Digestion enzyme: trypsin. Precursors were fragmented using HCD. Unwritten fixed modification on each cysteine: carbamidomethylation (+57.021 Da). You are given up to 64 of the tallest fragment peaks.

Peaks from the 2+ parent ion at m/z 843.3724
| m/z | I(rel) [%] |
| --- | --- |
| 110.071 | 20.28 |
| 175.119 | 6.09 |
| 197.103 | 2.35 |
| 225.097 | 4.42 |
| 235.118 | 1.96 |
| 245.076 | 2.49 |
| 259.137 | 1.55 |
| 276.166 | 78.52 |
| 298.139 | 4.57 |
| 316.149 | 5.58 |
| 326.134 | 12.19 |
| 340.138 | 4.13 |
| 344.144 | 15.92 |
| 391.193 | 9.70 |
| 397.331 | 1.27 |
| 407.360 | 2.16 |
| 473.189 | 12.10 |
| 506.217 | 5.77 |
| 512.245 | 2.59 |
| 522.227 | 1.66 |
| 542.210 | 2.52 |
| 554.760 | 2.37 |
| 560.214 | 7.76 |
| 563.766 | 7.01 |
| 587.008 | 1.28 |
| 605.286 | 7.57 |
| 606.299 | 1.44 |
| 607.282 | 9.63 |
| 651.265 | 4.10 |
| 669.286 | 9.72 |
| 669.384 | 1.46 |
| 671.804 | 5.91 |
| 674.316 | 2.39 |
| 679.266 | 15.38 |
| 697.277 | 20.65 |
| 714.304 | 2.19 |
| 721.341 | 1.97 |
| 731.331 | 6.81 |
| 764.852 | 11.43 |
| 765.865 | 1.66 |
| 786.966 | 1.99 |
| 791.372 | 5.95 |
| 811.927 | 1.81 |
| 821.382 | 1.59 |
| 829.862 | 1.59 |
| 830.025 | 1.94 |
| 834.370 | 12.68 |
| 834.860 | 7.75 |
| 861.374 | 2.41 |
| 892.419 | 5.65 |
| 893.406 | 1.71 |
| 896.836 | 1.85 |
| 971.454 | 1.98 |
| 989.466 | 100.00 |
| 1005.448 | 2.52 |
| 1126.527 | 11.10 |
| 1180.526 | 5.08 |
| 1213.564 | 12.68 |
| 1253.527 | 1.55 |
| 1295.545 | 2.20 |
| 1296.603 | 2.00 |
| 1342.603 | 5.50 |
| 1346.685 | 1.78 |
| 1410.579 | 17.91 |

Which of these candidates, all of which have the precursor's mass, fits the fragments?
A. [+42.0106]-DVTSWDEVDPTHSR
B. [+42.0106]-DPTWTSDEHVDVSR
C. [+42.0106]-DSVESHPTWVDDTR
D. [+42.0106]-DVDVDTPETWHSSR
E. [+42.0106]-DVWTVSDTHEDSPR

It is C, [+42.0106]-DSVESHPTWVDDTR. Count of matched b and y ions: 2 for A, 2 for B, 24 for C, 3 for D and 3 for E.

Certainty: 99%
Labelled peaks:
y1: 175.119
y2: 276.166
y3: 391.193
y4: 506.217
y5: 605.286
y6: 791.372
y7: 892.419
y8: 989.466
y9: 1126.527
y9^2: 563.766
y10: 1213.564
y10^2: 607.282
y11: 1342.603
y11^2: 671.804
y12^2: 721.341
y13^2: 764.852
b2: 245.076
b3: 344.144
b4: 473.189
b5: 560.214
b6: 697.277
b10: 1180.526
b11: 1295.545
b12: 1410.579
y2-17: 259.137
y8-18: 971.454
y9-18^2: 554.760
b3-18: 326.134
b5-18: 542.210
b6-18: 679.266
a3: 316.149
a6: 669.286
p-18^2: 834.370
p-17^2: 834.860
SH-28 internal: 197.103
SH internal: 225.097
HP internal: 235.118
PTWVDD internal: 714.304
imm H: 110.071